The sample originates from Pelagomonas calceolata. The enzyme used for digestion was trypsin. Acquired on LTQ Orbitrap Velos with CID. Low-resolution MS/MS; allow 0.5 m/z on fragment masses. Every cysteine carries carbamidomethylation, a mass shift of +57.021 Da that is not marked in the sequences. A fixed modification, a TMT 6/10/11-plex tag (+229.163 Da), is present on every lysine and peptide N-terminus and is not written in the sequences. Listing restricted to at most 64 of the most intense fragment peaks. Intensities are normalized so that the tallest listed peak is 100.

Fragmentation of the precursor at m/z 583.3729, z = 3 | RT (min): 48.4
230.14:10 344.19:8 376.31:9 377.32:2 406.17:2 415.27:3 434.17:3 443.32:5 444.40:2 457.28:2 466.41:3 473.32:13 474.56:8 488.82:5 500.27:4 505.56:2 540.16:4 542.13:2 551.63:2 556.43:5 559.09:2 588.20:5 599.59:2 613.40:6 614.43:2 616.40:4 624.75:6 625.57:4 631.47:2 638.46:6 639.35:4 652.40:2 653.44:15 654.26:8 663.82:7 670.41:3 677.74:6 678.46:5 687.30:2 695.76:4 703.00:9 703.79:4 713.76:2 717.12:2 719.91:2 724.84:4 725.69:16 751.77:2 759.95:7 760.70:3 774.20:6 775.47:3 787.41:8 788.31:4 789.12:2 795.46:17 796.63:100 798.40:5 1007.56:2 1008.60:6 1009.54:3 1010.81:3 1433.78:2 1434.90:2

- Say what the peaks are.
  376.31 = y1 | 473.32 = y2 | 466.41 = y4 2+ | 653.44 = y8 2+ | 703.00 = y9 2+ | 344.19 = b1 | 443.32 = b2 | 500.27 = b3 | 613.40 = b4 | 670.41 = b5 | 638.46 = b8 2+ | 556.43 = y3-H2O | 652.40 = b5-H2O | 415.27 = a2 | 377.32 = y1 iso1 | 444.40 = b2 iso1 | 614.43 = b4 iso1

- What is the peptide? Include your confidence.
  NVGLGFKTPK 0.99

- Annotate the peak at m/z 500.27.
  m/z 500.27 is labelled b3, which refers to the first 3 residues (NVG), charge 1+.